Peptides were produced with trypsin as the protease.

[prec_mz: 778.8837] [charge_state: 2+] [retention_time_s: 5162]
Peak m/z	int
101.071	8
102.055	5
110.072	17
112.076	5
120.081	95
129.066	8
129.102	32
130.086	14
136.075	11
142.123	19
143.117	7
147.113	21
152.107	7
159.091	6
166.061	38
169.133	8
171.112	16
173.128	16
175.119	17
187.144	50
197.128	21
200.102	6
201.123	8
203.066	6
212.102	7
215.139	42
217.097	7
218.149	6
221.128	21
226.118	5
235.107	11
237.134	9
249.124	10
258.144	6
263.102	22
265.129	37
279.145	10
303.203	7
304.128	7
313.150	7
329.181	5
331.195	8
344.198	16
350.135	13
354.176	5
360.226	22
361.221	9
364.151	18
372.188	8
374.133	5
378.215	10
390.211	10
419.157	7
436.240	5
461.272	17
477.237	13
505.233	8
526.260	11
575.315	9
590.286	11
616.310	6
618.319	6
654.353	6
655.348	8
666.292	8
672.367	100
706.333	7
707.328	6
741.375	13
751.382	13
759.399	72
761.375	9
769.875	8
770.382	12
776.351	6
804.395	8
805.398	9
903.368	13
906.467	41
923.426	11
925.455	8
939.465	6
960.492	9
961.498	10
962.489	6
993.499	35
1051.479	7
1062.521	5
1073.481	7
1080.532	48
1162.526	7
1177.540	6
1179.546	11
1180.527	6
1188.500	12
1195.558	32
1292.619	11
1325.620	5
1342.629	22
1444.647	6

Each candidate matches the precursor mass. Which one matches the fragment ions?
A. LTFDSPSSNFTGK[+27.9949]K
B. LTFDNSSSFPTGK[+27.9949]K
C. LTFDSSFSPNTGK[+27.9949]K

Answer: C, LTFDSSFSPNTGK[+27.9949]K. Number of matched b and y ions: 10 for A, 9 for B and 14 for C.

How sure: highly likely, 90%
Fragment annotation:
ion	m/z
F immonium	120.081
y1-H2O+	129.102
y1-NH3+	130.086
y1+	147.113
a2+	187.144
b2-H2O+	197.128
internal DS	203.066
internal PN	212.102
b2+	215.139
internal SF-H2O	217.097
internal TF-CO	221.128
internal SF	235.107
internal TF	249.124
internal FD	263.102
y2+	303.203
internal PNT	313.150
b3-H2O+	344.198
internal FDS	350.135
y3+	360.226
internal TFD	364.151
y4+	461.272
b4+	477.237
internal PNTGK[+27.9949]	526.260
y5+	575.315
y6-H2O+	654.353
y6+	672.367
y7+	759.399
p-H2O++	769.875
p-H2O++ iso1	770.382
y8+	906.467
y9+	993.499
y10-H2O+	1062.521
y10+	1080.532
y11-H2O+	1177.540
y11+	1195.558
y12+	1342.629